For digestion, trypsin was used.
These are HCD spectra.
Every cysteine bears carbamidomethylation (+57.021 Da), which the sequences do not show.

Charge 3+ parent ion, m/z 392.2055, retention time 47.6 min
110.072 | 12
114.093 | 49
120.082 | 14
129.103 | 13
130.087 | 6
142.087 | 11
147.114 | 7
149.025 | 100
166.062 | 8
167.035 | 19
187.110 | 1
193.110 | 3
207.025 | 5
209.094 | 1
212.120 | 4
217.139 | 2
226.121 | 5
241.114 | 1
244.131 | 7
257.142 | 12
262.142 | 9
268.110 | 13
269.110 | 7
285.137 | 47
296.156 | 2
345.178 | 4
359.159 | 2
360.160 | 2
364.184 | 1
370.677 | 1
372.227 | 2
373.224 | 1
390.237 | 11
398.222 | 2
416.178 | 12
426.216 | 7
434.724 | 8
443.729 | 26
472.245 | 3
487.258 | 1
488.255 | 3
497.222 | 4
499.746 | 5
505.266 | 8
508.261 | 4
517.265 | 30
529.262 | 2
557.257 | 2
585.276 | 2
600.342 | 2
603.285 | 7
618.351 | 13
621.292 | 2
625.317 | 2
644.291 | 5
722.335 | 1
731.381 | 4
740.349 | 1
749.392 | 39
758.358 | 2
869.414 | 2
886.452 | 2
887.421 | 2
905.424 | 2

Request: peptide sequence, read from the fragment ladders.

Charge 3+ and m/z 392.2055 put the neutral mass of the precursor at 1173.595 Da.

The y ions, taken from the C-terminus, build up from water plus a proton (19.018):
y1 147.114: +128.096 = K
y2 262.142: +115.028 = D
y3 390.237: +128.095 = K
y4 505.266: +115.029 = D
y5 618.351: +113.085 = L/I
y6 749.392: +131.041 = M
y7 886.452: +137.060 = H
Step from the final y ion to the whole peptide (MH+): 288.15 = a gap (residues unknown)

From the N-terminus, the b series, with one proton (1.007) as its origin:
b1 142.087: +141.080 = V with the terminal +42.01
b3 426.216: +284.129 = possibly F + H
b4 557.257: +131.041 = M

Across the two ladders, b 142.087 to the complement of y 886.452: 147.07 = F

The peptide that matches is (+42.01)-VFHMLDKDK, with a calculated mass of 1173.585 Da. The masses do not tell L from I, so that choice is not read from the ladders.

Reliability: confident
Marked peaks:
  110.07 immonium H
  114.09 a1
  120.08 immonium F
  129.10 y1-H2O
  130.09 y1-NH3
  142.09 b1
  147.11 y1
  187.11 y3-NH3++
  241.11 internal HM-CO
  244.13 y2-H2O
  257.14 internal FH-CO
  262.14 y2
  269.11 internal HM
  285.14 internal FH
  296.16 y7+++
  345.18 y8+++
  359.16 internal DKD
  360.16 internal MLD
  372.23 y3-H2O
  390.24 y3
  398.22 a3
  416.18 internal FHM
  426.22 b3
  434.72 y7-H2O++
  443.73 y7++
  472.25 internal LDKD
  487.26 y4-H2O
  488.26 internal MLDK
  497.22 internal HMLD
  505.27 y4
  508.26 y8-H2O++
  517.27 y8++
  529.26 a4
  557.26 b4
  600.34 y5-H2O
  618.35 y5
  731.38 y6-H2O
  749.39 y6
  886.45 y7